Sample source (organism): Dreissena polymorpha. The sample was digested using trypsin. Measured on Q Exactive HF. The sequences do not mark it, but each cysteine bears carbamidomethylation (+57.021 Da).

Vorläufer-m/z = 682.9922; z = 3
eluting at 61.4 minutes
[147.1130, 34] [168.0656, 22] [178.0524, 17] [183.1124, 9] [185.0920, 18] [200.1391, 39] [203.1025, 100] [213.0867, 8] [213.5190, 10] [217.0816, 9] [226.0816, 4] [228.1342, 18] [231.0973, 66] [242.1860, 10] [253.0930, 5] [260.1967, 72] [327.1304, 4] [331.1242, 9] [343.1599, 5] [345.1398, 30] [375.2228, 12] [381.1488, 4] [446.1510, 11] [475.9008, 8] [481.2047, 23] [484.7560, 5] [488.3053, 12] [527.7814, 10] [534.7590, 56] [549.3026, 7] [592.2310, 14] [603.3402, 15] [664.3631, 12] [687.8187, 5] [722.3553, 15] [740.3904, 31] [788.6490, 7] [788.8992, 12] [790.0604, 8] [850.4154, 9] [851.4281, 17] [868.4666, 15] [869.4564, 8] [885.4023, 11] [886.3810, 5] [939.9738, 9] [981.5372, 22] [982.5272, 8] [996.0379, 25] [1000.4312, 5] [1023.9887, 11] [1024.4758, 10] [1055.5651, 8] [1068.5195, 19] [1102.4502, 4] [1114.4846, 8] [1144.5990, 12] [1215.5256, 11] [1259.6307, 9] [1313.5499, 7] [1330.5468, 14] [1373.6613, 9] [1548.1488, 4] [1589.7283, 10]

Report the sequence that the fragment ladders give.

A neutral mass of 2045.955 Da follows from the precursor at m/z 682.9922 with charge 3+.

y series, read from the C-terminus, beginning at water plus a proton (19.018):
y1 147.1130: +128.0952 = K
y2 260.1967: +113.0837 = L/I
y3 375.2228: +115.0261 = D
y4 488.3053: +113.0825 = L/I
y5 603.3402: +115.0349 = D
y6 740.3904: +137.0502 = H
y7 868.4666: +128.0762 = Q
y8 981.5372: +113.0706 = L/I
y9 1144.5990: +163.0618 = Y
y10 1259.6307: +115.0317 = D
y11 1373.6613: +114.0306 = N
y13 1589.7283: +216.0670 = a gap (could be D + T, or E + S, in either order)
Going from the last y ion to the whole peptide (MH+): 457.23 = an unread stretch

b-ion series, N-terminus onward, starting at 1.007 (a proton):
b2 231.0973: +230.0900 = a gap (could be E + T, or M + V, in either order)
b3 345.1398: +114.0425 = N

b 345.1398 plus y 1589.7283 differs from the neutral mass plus two protons by 113.10 = L/I

Sequence with mass gaps: {230.0900}NL{216.0670}NDYLQHDLDLK. Read L as L or I.

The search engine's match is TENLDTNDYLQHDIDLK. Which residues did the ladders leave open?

Gap 230.0900 -> TE (230.090)
Gap 216.0670 -> DT (216.075)
Peptide mass: 2045.954 Da (calculated).

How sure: almost certain, 99%
Interpreted peaks: y1 = 147.11, y2 = 260.20, y3 = 375.22, y4 = 488.31, y5 = 603.34, y6 = 740.39, y7 = 868.47, y8 = 981.54, y9 = 1144.60, y10 = 1259.63, y11 = 1373.66, y13 = 1589.73, b2 = 231.10, b3 = 345.14, y2-18 = 242.19, y7-17 = 851.43, b2-18 = 213.09, b3-18 = 327.13, a2 = 203.10, prec^2 = 1023.99, int NL-28 = 200.14, int DT = 217.08, int NL = 228.13, int HD = 253.09, int DTN = 331.12, int NLD = 343.16, int QHD = 381.15, int DTND = 446.15, int HDID = 481.20